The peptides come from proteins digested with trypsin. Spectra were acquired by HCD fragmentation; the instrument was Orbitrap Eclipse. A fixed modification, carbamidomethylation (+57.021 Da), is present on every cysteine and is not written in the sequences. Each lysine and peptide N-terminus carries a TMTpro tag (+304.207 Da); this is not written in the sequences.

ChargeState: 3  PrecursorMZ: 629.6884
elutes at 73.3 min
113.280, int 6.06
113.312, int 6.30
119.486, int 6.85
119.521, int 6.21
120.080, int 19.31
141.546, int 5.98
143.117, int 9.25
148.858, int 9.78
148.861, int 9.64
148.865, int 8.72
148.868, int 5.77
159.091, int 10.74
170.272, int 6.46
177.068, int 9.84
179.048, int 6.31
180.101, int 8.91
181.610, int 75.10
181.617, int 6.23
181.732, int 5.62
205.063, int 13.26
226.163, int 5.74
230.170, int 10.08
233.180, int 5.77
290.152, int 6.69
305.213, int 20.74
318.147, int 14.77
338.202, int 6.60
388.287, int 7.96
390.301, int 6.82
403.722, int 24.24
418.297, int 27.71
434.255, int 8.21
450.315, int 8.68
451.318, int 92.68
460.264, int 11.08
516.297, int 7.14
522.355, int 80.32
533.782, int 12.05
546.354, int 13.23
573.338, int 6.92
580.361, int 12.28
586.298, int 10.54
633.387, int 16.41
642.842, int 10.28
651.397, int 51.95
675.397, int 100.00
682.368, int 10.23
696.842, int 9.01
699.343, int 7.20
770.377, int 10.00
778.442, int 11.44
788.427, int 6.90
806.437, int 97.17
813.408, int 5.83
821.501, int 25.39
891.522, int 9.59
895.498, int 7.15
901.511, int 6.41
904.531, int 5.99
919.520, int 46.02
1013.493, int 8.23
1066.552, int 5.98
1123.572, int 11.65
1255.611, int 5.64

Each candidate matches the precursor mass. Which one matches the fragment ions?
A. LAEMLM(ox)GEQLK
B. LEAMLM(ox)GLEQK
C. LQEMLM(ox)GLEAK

It's C: LQEMLM(ox)GLEAK. The number of matched b and y ions is 5 for A, 5 for B and 12 for C.

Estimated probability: 99%
Explained peaks: 177.068 is internal-M(ox)G-CO, 205.063 is internal-M(ox)G, 226.163 is y1^2+, 305.213 is whole tag, 318.147 is internal-LM(ox)G, 390.301 is a1, 418.297 is b1, 451.318 is y1, 522.355 is y2, 546.354 is b2, 633.387 is y3-H2O, 651.397 is y3, 675.397 is b3, 778.442 is a4, 788.427 is b4-H2O, 806.437 is b4, 821.501 is y5, 891.522 is a5, 901.511 is b5-H2O, 919.520 is b5, 1066.552 is b6, 1123.572 is b7